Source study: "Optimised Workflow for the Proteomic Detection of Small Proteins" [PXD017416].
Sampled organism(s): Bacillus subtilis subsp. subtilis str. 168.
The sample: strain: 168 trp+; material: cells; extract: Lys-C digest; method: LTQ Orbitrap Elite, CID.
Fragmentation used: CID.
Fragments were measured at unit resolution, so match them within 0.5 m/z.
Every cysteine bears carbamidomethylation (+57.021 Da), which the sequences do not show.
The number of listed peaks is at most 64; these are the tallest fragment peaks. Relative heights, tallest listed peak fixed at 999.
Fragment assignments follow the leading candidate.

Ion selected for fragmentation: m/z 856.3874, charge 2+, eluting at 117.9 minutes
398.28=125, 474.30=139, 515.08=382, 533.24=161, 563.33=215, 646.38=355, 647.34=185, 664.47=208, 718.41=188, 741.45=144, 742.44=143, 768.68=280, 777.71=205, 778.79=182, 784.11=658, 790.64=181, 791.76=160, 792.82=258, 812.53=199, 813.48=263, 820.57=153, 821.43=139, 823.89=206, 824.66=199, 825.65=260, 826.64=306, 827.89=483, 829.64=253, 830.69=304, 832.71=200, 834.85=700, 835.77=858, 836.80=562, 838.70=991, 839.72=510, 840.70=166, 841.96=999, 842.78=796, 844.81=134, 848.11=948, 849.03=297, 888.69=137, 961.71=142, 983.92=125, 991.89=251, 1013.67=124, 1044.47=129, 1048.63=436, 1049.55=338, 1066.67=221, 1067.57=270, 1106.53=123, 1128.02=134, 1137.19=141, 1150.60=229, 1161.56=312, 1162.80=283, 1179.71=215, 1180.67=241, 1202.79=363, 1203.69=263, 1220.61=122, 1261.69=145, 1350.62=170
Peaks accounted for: {"474.30": "y4-H2O+", "515.08": "b5-H2O+", "533.24": "b5+", "563.33": "y5+", "646.38": "b6+", "647.34": "b6+ M+1", "664.47": "y6+", "1048.63": "b9+", "1049.55": "b9+ M+1", "1066.67": "y9+", "1179.71": "y10+", "1220.61": "b11+", "1261.69": "y11-NH3+"}
Potential peptides:
1. (carb)-DTSSVLCELTAEDTK: 40%
2. something else: 60%